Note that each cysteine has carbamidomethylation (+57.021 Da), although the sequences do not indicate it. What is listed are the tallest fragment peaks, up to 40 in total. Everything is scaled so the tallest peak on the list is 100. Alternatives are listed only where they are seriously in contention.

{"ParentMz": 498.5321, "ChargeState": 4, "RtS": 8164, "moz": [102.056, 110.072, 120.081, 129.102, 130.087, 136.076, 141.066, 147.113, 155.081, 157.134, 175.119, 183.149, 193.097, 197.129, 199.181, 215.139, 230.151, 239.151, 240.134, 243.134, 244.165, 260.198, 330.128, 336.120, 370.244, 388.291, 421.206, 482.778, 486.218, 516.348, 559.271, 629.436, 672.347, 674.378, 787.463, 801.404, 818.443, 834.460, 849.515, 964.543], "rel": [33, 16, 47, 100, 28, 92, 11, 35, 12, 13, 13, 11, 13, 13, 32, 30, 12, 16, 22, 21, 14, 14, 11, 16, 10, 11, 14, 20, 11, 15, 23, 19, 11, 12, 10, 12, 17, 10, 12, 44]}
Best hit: TKEEALELIN(+0.98)GYIQKIK
Probability correct: 99%
PTMs: deamidation on N10
Molecular formula: C90H151N21O29
Intensity explained: 59%
Backbone bonds with an ion: 11 of 16
Source protein: Peptidyl-prolyl cis-trans isomerase NIMA-interacting 1 (PIN1, Q13526)
What each peak is:
| m/z | ion |
|---|---|
| 147.113 | y1 |
| 260.198 | y2 |
| 388.291 | y3 |
| 516.348 | y4 |
| 629.436 | y5 |
| 849.515 | y7 |
| 964.543 | y8 |
| 482.778 | y8²⁺ |
| 230.151 | b2 |
| 559.271 | b5 |
| 672.347 | b6 |
| 801.404 | b7 |
| 129.102 | y1-H2O |
| 130.087 | y1-NH3 |
| 330.128 | internal EEA |
| 336.120 | internal N(+0.98)GY |
| 370.244 | internal IQK |
| 102.056 | Imm-E |
| 136.076 | Imm-Y |

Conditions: The origin of the sample is Homo sapiens. Enzymatic digestion was performed using trypsin. Fragmentation by HCD.